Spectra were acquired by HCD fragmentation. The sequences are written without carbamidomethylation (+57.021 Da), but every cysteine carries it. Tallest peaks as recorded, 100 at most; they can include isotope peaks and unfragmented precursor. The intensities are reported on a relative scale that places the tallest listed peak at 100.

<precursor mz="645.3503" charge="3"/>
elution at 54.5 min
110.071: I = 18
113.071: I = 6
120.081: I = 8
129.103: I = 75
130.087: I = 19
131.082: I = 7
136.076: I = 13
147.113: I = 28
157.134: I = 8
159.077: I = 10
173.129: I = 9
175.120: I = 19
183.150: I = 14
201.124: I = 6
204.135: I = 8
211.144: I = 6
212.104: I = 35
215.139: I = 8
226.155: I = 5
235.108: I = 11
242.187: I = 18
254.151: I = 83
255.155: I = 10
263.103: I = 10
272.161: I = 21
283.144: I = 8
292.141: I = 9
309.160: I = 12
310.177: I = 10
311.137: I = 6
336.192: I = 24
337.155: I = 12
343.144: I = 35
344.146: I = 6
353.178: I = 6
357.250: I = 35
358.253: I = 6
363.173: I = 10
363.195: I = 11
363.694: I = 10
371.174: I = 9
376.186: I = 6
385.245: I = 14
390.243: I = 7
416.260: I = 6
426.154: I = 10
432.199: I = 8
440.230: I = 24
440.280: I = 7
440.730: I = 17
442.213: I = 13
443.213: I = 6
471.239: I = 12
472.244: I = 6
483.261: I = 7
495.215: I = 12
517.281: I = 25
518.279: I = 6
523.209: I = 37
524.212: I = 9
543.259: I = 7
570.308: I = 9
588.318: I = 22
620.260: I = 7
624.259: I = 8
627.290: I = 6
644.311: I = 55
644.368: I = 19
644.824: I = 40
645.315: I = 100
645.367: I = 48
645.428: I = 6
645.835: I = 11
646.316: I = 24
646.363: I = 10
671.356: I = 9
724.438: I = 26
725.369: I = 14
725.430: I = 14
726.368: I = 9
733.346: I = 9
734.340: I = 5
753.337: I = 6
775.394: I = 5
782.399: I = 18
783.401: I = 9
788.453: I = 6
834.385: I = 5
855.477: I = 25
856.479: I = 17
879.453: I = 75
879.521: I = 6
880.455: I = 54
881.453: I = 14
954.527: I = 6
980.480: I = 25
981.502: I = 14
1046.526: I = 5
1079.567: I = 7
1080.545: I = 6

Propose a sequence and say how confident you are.
GTLLKPNMVTPGHACPIK, probability 99%

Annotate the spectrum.
254.151	b3-H2O
129.103	y1-H2O
879.453	y8
880.455	y8 13C
523.209	internal-PGHAC
343.144	internal-PNM
212.104	internal-PN
357.250	y3
147.113	y1
724.438	b7
855.477	b8
517.281	y4
440.230	y8^2
588.318	y5
272.161	b3
130.087	y1-NH3
782.399	y7
242.187	y2-H2O
110.071	imm. H
440.730	y8^2 13C
856.479	b8 13C
183.150	internal-PI-CO
385.245	b4
881.453	y8 13C2
442.213	internal-PNMV
471.239	internal-KPNM
363.195	y6^2
159.077	b2
255.155	b3-H2O 13C
363.694	y6^2 13C
426.154	internal-GHAC
173.129	internal-VT-CO
524.212	internal-PGHAC 13C
371.174	internal-CPI
292.141	internal-PGH
783.401	y7 13C
215.139	internal-TL
620.260	internal-PGHACP
131.082	a2
1079.567	y10
543.259	internal-PNMVT
201.124	internal-VT
358.253	y3 13C
472.244	internal-KPNM 13C
211.144	internal-PI
344.146	internal-PNM 13C
443.213	internal-PNMV 13C
226.155	internal-KP

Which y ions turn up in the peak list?
y1, y3, y4, y5, y6, y7, y8 and y10.